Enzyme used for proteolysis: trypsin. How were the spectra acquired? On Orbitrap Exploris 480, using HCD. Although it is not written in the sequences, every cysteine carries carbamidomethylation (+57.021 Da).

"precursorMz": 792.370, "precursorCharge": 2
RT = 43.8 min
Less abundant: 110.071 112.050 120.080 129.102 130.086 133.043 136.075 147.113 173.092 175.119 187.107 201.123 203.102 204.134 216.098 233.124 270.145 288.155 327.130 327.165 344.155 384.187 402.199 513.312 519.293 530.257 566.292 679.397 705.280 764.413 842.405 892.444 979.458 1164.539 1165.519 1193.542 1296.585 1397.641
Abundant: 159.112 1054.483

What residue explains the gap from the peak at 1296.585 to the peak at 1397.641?
Delta = 101.056; match: threonine (T) (residue mass 101.048).

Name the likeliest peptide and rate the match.
* SVTNQPDFETNFKG, almost certain

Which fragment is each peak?
| m/z | ion |
|---|---|
| 120.080 | imm(F) |
| 159.112 | a2 |
| 187.107 | b2 |
| 201.123 | VT internal |
| 204.134 | y2 |
| 216.098 | TN internal |
| 270.145 | b3-H2O |
| 288.155 | b3 |
| 344.155 | TNQ internal |
| 384.187 | b4-H2O |
| 402.199 | b4 |
| 530.257 | b5 |
| 566.292 | y5 |
| 842.405 | y7 |
| 1054.483 | y9 |
| 1164.539 | y10-H2O |
| 1165.519 | y10-NH3 |
| 1296.585 | y11 |
| 1397.641 | y12 |

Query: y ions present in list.
y2, y5, y7, y9, y11 and y12.

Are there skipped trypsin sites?
1 missed: after K13.

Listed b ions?
b2, b3, b4 and b5.

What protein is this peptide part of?
ATP-dependent 6-phosphofructokinase (BnaA06g35220D, A0A078FZE1, Brassica napus), residues 431 to 444 (not unique: other genes encoding it, 1).